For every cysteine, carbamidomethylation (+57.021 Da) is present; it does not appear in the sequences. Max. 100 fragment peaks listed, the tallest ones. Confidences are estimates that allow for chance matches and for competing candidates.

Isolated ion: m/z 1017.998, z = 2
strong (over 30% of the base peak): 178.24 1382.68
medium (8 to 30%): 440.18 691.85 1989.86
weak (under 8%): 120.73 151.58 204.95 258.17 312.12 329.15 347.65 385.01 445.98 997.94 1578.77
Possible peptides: {"QAEQPVPDFLQGGGTATYR": "60%", "another sequence or form": "40%"}
Precursor neutral mass: 2033.981 Da
Ion assignments:
| m/z | ion |
|---|---|
| 312.12 | b3-NH3 |
| 329.15 | b3 |
| 440.18 | b4-NH3 |
| 691.85 | y13++ |
| 1382.68 | y13 |
| 1578.77 | y15 |

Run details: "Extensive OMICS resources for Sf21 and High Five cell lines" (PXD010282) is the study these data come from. Organisms in this study: Spodoptera frugiperda and Trichoplusia ni. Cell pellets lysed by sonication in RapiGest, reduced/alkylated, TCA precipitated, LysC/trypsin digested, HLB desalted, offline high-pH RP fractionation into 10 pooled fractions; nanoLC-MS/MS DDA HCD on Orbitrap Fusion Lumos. Conditions of this sample: strain: High Five; material: cells; extract: tryptic peptides, high pH reversed-phase prefractionated; method: MaxQuant Andromeda peak list, HCD FTMS. The enzyme used for digestion was trypsin. Fragment m/z values are singly charged equivalents where a charge could be assigned, and as recorded otherwise.